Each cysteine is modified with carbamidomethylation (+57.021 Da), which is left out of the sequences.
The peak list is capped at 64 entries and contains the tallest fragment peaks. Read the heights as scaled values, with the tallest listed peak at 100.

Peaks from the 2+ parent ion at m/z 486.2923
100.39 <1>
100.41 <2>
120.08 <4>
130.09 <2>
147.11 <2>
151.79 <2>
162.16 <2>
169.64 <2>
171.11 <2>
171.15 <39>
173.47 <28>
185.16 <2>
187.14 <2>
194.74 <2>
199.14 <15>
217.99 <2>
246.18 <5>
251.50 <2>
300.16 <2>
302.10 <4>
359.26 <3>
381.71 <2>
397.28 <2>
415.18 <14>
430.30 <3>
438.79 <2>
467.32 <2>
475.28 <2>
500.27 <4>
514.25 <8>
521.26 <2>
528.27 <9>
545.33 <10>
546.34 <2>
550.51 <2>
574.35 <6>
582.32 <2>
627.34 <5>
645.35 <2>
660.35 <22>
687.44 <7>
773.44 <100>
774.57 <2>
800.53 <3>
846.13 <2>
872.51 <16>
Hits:
#1 VVLDDALVK (prob. 99%)
Modifications: none
Molecular formula: C44H78N10O14
Calculated mass: 970.5699 Da
Matched intensity: 67%
Cleavages seen: 8 of 8
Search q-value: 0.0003
Source protein: proline--tRNA ligase (prs1, B6K068)
Position in protein: 124-132
Residues the ladder does not order: none
Annotated peaks: 773.44 -> y7 | 171.15 -> a2 | 660.35 -> y6 | 872.51 -> y8 | 199.14 -> b2 | 415.18 -> internal-LDDA | 545.33 -> y5 | 246.18 -> y2 | 302.10 -> internal-DDA | 430.30 -> y4 | 359.26 -> y3 | 300.16 -> internal-DAL | 130.09 -> y1-NH3 | 147.11 -> y1

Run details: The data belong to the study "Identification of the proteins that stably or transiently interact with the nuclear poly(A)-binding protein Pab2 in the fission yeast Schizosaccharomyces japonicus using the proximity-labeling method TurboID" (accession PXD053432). This one is from Schizosaccharomyces japonicus. Conditions of this sample: material: vegetative cells; genotype: Pab2-TurboID fusion; treatment: bait: Pab2-TurboID proximity labeling; extract: streptavidin enrichment of biotinylated proteins. Digestion was done with trypsin. Peptides were fragmented with HCD and the spectra were recorded on Orbitrap Fusion.